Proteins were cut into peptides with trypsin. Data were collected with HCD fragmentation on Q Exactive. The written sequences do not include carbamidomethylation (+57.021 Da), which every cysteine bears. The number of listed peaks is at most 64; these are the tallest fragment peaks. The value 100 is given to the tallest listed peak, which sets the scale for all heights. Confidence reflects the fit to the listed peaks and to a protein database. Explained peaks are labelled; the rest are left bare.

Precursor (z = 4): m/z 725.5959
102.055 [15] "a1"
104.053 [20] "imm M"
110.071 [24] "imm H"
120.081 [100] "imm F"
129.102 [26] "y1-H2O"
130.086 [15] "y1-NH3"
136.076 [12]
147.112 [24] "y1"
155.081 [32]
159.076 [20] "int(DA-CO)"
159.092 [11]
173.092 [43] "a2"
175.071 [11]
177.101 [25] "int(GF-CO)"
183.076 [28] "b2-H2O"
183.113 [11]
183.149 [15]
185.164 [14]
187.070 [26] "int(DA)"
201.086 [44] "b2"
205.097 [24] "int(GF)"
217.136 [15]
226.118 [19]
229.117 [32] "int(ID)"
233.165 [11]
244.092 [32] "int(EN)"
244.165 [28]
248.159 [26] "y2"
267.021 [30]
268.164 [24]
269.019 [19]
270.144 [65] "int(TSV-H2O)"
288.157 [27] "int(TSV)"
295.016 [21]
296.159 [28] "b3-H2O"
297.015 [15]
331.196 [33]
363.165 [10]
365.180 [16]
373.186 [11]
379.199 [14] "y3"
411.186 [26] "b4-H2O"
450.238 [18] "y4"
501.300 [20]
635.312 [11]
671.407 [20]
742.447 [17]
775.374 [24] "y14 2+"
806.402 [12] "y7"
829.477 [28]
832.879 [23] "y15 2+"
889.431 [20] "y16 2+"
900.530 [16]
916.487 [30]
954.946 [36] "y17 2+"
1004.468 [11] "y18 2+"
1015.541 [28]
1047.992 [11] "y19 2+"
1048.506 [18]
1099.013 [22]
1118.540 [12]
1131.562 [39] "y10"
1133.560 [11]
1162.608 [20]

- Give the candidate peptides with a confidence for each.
  EAIDAGFTSVMIDGSHHPIDENIAMTK
Match probability: 0.99